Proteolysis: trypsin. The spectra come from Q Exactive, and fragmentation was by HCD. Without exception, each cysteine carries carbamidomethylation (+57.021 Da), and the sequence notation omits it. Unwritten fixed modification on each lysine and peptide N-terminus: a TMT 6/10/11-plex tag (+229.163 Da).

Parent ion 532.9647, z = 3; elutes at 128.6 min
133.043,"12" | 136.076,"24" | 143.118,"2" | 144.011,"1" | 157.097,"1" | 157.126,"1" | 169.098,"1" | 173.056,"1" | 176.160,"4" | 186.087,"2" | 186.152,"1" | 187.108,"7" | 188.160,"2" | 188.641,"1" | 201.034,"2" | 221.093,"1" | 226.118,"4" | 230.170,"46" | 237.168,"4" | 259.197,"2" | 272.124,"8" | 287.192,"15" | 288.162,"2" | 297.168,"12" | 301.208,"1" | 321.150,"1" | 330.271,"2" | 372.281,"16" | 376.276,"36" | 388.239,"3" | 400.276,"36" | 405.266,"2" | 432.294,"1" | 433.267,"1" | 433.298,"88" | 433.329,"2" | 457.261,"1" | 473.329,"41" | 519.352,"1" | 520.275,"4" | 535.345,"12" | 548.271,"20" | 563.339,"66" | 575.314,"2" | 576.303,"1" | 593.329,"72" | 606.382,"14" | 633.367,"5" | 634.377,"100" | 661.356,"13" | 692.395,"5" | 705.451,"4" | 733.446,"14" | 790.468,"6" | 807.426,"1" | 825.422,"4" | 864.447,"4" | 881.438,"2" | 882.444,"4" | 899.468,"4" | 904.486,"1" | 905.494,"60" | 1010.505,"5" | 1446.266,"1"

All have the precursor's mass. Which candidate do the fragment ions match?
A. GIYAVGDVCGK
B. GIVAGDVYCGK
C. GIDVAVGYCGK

Which one? A, GIYAVGDVCGK.

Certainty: very strong, 99%
Peaks accounted for:
- 376.276: y1+
- 188.641: y1++
- 433.298: y2+
- 593.329: y3+
- 297.168: y3++
- 692.395: y4+
- 807.426: y5+
- 864.447: y6+
- 287.192: b1+
- 400.276: b2+
- 563.339: b3+
- 634.377: b4+
- 733.446: b5+
- 790.468: b6+
- 905.494: b7+
- 575.314: y3-H2O+
- 576.303: y3-NH3+
- 259.197: a1+
- 372.281: a2+
- 535.345: a3+
- 606.382: a4+
- 705.451: a5+
- 157.097: int. VG
- 173.056: int. GD
- 272.124: int. VGD
- 133.043: immonium C(cam)
- 136.076: immonium Y
- 230.170: tag ion